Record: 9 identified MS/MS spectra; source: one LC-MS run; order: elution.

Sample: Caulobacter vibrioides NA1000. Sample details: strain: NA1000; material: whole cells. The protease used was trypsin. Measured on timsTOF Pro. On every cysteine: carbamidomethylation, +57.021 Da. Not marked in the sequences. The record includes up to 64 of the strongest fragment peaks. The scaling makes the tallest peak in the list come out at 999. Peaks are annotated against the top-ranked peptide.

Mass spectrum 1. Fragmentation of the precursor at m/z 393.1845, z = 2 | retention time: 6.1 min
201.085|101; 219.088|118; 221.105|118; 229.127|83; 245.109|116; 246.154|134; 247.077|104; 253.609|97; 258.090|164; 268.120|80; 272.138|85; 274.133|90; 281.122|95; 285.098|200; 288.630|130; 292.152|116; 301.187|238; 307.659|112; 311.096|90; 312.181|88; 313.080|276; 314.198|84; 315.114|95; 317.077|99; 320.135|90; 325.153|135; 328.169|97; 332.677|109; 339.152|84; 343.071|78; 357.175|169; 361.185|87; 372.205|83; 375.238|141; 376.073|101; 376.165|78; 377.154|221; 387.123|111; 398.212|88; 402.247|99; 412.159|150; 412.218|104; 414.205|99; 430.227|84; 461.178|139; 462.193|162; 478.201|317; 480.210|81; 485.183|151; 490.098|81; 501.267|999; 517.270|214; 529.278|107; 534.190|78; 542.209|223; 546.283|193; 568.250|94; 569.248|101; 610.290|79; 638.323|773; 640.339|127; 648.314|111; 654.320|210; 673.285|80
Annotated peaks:
b2-64	221.105
b2	285.098
y3	301.187
b6^2	320.135
parent-64^2	361.185
y4-18	412.218
y4	430.227
b4	485.183
y5	501.267
b5	542.209
y6	638.323
Peptide call: M[+15.9949]HAEGPK
Confidence: 99%
Backbone bonds with an ion: 6 of 6; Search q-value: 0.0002; Protein's organism: Caulobacter vibrioides

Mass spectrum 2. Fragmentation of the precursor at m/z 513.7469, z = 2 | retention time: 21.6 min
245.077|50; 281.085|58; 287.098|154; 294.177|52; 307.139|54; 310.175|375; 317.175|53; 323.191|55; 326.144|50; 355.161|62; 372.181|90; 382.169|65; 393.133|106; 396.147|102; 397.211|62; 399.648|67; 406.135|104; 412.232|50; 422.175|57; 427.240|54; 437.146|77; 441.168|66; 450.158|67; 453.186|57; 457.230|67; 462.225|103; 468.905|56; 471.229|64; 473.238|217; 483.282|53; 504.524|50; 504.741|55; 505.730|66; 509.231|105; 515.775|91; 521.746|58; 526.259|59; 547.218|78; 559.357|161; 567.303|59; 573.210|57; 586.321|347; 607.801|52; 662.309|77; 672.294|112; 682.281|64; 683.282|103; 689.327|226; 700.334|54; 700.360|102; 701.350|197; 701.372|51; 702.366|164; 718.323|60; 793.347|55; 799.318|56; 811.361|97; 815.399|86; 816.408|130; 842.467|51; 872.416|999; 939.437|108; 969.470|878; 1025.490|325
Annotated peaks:
int(GND)	287.098
y2	310.175
b4	326.144
b5	441.168
y3	473.238
parent-18^2	504.741
y4	586.321
y5	701.350
y6	815.399
y7	872.416
y8	969.470
Peptide call: GPGNDIYYK
Confidence: 99%
Backbone bonds with an ion: 7 of 8; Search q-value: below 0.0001; Protein's organism: Caulobacter vibrioides

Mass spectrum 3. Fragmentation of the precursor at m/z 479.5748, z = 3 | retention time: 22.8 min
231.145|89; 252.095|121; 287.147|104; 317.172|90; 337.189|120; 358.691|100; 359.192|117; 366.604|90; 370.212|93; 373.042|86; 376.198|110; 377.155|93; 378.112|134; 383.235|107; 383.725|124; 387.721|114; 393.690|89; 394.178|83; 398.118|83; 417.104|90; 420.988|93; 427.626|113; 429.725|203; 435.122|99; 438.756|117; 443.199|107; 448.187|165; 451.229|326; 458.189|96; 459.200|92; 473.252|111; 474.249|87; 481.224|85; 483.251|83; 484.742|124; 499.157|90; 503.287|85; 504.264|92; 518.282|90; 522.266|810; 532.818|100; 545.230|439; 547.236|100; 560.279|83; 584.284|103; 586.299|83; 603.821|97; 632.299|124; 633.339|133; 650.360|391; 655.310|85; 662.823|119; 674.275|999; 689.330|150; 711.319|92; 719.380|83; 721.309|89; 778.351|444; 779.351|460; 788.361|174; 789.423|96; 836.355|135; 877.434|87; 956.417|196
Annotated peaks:
y5-17^2	317.172
b7^2	394.178
y3	451.229
b9-18^2	484.742
y8^2	504.264
y4	522.266
b5	545.230
y5-17	633.339
y5	650.360
b6	674.275
Peptide call: EGRSDELKAFER
Confidence: 99%
Backbone bonds with an ion: 6 of 11; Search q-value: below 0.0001; Protein's organism: Caulobacter vibrioides

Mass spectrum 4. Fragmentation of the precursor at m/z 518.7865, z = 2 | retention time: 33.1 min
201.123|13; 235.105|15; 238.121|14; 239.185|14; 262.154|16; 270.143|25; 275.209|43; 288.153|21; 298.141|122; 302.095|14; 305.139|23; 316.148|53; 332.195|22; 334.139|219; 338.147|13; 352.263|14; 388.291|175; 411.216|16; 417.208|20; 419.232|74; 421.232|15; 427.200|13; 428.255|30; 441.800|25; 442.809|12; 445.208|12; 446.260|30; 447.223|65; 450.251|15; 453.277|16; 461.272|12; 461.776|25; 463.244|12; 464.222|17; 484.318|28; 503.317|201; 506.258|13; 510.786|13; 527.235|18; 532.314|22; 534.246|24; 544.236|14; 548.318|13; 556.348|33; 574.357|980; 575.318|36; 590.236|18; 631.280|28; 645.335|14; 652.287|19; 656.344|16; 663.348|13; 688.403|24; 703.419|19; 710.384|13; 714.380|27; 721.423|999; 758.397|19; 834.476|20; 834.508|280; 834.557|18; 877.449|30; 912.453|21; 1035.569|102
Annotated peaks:
int(SL)	201.123
y2	275.209
a3	288.153
b3-18	298.141
b3	316.148
int(LFA)	332.195
int(FAD)	334.139
y3	388.291
b4-18	445.208
int(LFAD)	447.223
y8^2	461.272
y4	503.317
y5-18	556.348
y5	574.357
b6-18	631.280
y6-18	703.419
y6	721.423
y7	834.508
Peptide call: DSLFADLKK
Confidence: 99%
Backbone bonds with an ion: 7 of 8; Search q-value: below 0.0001; Protein's organism: Caulobacter vibrioides

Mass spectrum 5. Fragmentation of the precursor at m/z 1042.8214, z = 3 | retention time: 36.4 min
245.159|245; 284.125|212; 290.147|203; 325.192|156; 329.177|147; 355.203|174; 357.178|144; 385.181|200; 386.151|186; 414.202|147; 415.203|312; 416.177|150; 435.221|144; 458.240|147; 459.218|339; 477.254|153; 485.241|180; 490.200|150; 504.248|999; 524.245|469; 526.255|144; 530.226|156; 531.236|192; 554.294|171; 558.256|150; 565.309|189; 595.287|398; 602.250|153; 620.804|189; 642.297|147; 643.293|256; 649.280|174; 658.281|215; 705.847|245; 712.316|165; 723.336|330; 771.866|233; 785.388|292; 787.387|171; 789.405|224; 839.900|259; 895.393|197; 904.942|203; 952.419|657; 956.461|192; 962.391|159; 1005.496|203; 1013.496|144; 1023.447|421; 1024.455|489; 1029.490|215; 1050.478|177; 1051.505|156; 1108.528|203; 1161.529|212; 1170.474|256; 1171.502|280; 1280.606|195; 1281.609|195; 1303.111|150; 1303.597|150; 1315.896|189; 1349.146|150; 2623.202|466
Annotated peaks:
int(DAP)	284.125
y2	290.147
b4-18	415.203
b5	504.248
y4	524.245
y5	595.287
y12^2	642.297
y6	723.336
b8	787.387
y8	895.393
y9	952.419
y10	1023.447
y10 13C	1024.455
b11	1029.490
y24-18^2	1161.529
y11	1170.474
y27-18^2	1303.111
y27-17^2	1303.597
y27	2623.202
Peptide call: AFVDAPVSGGQAGAESGQLTIM[+15.9949]AGGDQAAYDR
Confidence: 90%
Backbone bonds with an ion: 12 of 31; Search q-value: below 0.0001; Protein's organism: Caulobacter vibrioides

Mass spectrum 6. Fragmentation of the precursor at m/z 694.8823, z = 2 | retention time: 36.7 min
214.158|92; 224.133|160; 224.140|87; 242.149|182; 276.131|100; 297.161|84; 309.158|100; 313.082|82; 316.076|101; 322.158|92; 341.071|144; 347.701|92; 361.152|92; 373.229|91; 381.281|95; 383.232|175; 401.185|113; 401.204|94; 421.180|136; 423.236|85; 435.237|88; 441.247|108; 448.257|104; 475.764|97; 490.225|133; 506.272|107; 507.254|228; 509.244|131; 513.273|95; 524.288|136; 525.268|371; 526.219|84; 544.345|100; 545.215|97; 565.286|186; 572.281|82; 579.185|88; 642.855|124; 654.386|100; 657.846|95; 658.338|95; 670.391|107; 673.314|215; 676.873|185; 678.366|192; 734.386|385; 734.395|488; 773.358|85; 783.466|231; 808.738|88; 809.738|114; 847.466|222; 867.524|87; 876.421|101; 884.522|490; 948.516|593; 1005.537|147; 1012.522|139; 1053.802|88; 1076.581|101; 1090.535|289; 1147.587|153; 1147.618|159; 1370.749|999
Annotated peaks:
a2	214.158
b2-18	224.140
b2	242.149
b4-18	423.236
y3	435.237
b4	441.247
b5-18	524.288
b5-17	525.268
y6-64	670.391
y6	734.386
y7-64	783.466
y7	847.466
y8-64	884.522
y8	948.516
y9	1076.581
y10	1147.618
Peptide call: QLAQTLGIEM[+15.9949]LR
Confidence: 99%
Backbone bonds with an ion: 6 of 11; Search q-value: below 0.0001; Protein's organism: Caulobacter vibrioides

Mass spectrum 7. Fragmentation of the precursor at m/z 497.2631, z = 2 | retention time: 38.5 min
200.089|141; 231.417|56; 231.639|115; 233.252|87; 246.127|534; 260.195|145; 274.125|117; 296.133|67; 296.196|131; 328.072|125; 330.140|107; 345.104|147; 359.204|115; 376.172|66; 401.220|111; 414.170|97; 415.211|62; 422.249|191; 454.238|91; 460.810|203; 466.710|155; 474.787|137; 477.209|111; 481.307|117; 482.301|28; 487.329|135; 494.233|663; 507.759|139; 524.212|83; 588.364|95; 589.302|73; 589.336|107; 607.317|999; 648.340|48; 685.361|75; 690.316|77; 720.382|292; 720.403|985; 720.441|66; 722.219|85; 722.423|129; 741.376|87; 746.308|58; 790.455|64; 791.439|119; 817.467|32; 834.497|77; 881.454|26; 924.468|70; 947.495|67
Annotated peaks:
a2	246.127
b2	274.125
y3-17	330.140
a3	359.204
y4-17	477.209
int(ILLF)	487.329
y4	494.233
y5-18	589.302
y5	607.317
y6	720.403
Peptide call: CILLFDGR
Confidence: 90%
Backbone bonds with an ion: 3 of 7; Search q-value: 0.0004; Protein's organism: Caulobacter vibrioides

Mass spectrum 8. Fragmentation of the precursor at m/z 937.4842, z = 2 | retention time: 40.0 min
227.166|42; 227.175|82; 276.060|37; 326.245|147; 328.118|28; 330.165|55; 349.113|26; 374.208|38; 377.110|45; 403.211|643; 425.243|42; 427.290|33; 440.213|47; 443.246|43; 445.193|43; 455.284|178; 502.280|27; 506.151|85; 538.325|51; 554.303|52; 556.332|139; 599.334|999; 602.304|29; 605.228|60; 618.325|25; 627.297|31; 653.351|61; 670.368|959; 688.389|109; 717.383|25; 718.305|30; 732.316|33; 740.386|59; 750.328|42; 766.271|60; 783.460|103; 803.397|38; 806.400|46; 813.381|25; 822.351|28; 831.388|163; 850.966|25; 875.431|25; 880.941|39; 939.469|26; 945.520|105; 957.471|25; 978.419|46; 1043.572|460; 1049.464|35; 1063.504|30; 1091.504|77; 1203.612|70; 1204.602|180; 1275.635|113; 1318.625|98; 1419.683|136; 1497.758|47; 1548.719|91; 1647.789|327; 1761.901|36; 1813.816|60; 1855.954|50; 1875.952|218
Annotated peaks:
b2	227.175
b3	326.245
int(VET)	330.165
int(PYL)	374.208
int(TDC)	377.110
y3	403.211
a4	427.290
int(VETD)	445.193
b4	455.284
y4	502.280
b5-18	538.325
b5	556.332
y5	599.334
y10^2	602.304
b6-18	653.351
y6	670.368
y7	783.460
a7	803.397
b7-18	813.381
b7	831.388
y15^2	880.941
y9	1043.572
b9	1091.504
y10	1203.612
b10	1204.602
b11	1275.635
y11	1318.625
y12	1419.683
y13	1548.719
y14	1647.789
Peptide call: IIVETDCPYLAPVPMR
Confidence: 99%
Backbone bonds with an ion: 12 of 15; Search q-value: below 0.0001; Protein's organism: Caulobacter vibrioides

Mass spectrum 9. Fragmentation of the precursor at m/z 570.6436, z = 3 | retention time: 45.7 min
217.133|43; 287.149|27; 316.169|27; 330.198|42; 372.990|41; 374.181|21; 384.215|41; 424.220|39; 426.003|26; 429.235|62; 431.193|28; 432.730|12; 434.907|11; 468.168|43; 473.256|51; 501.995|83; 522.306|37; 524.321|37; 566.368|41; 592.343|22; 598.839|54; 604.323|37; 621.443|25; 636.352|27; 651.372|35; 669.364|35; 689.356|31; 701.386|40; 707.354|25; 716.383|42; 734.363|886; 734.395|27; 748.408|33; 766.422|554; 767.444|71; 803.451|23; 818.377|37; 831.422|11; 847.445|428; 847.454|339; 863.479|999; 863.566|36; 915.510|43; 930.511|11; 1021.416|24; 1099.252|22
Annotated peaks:
b2-17	287.149
b7^2	424.220
int(APFD)	431.193
y4	522.306
y5	669.364
b6	734.363
y6	766.422
b7	847.445
y7	863.479
Peptide call: FRAPFDLPPFALYR
Confidence: 90%
Backbone bonds with an ion: 5 of 13; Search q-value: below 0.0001; Protein's organism: Caulobacter vibrioides